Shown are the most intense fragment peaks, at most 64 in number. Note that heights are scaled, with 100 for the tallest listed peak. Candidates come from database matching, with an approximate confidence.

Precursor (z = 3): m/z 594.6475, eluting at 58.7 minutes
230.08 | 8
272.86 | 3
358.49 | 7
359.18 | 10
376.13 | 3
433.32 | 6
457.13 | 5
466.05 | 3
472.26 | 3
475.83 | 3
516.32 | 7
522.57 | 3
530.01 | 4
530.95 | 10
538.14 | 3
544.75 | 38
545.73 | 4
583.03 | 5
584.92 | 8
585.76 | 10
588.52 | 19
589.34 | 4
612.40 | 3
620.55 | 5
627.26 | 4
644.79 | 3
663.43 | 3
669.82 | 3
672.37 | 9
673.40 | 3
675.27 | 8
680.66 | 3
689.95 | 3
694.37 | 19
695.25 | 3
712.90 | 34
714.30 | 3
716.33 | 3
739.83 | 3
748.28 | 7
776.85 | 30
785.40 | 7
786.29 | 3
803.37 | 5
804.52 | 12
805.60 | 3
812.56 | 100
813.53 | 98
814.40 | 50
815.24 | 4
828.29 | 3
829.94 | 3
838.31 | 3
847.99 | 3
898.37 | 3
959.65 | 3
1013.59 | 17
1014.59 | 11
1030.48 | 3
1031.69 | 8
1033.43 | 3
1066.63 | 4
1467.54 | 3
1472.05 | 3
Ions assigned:
m/z 433.32: y2
m/z 694.37: y4
m/z 663.43: y9^2
m/z 712.90: y10^2
m/z 620.55: b4
m/z 838.31: b6
m/z 544.75: b8^2
m/z 359.18: y1-17
m/z 588.52: parent-18^3
m/z 695.25: y4 isotope
Candidates: {"(tmt)-GAVYSMVEFNGK(tmt), carrying a sodium ion in place of a proton (+21.982 Da) at an undetermined site": "probable, 90%"}

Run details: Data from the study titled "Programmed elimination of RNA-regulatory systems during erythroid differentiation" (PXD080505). Organisms in this study: Homo sapiens and Mus musculus. The proteins were cleaved with trypsin. Fragmentation technique: CID. Expect fragment mass errors of up to 0.5 m/z.